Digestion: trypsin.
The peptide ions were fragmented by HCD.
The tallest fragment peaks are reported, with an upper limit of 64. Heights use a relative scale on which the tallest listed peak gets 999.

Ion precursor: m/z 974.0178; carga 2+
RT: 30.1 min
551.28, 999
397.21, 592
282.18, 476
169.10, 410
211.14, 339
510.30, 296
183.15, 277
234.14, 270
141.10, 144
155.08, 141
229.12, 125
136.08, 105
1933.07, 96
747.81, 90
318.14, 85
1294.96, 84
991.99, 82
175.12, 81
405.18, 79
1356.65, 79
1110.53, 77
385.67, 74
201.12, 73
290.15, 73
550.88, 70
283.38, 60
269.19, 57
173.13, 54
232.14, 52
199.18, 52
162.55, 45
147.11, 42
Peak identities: 136.08 = Y immonium, 141.10 = int. PA-CO, 147.11 = y1, 155.08 = int. PG, 169.10 = int. PA, 183.15 = a2, 201.12 = int. LD-CO, 211.14 = b2, 229.12 = int. LD, 234.14 = y2, 282.18 = b3, 318.14 = int. PGY, 397.21 = y3, 405.18 = int. PGYS, 510.30 = b5, 551.28 = y5
Interpretation: LPALDLAEFNIAGAPGYSK
Match confidence: 90%
Mods: none
Elemental formula: C90H139N21O27
Bonds covered: 7 of 18
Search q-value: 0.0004
Precursor neutral mass: 1946.021 Da